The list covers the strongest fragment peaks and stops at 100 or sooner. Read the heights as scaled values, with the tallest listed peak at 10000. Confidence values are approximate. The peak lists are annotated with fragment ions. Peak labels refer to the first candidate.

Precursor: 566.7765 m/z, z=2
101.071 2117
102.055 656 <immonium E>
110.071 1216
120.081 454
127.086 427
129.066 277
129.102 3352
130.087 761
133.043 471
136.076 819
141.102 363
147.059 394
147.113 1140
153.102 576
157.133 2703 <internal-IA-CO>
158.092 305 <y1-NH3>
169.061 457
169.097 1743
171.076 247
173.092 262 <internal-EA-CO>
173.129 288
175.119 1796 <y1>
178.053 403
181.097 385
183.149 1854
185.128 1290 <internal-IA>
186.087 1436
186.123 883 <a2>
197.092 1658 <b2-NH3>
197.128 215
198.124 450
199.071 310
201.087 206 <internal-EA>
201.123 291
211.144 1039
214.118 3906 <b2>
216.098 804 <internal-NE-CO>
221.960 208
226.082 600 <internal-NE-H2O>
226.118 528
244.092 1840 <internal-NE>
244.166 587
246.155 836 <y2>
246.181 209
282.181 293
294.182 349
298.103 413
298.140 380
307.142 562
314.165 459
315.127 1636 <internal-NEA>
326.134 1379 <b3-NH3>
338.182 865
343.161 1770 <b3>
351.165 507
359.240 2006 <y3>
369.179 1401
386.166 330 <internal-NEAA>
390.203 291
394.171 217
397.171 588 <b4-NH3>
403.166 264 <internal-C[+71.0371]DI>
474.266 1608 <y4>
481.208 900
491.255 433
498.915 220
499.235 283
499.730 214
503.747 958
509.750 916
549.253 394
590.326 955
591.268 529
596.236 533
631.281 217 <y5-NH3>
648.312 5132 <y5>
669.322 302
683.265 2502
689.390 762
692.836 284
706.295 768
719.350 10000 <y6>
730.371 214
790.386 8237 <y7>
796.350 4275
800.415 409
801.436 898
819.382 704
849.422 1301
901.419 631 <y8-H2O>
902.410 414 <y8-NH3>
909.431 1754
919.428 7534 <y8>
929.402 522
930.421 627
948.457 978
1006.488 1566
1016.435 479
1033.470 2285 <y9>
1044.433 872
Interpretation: VNEAAC[+71.0371]DIAR, probability 90%
Modified residues: propionamide on C6; Formula: C45H77N15O17S; Theoretical neutral mass: 1131.5343 Da; Explained intensity: 53%; Cleavages seen: 9 of 9; Precursor neutral mass: 1131.538 Da

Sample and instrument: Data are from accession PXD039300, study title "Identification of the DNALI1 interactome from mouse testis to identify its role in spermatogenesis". Taxonomy: Mus musculus. Conditions of this sample: material: testis; genotype: wild type; treatment: anti-DNALI1 immunoprecipitation; extract: anti-DNALI1 immunoprecipitate; method: Orbitrap Fusion HCD DDA. Digestion protease: trypsin. Where isotope peaks gave a fragment's charge, it was converted to its singly charged m/z.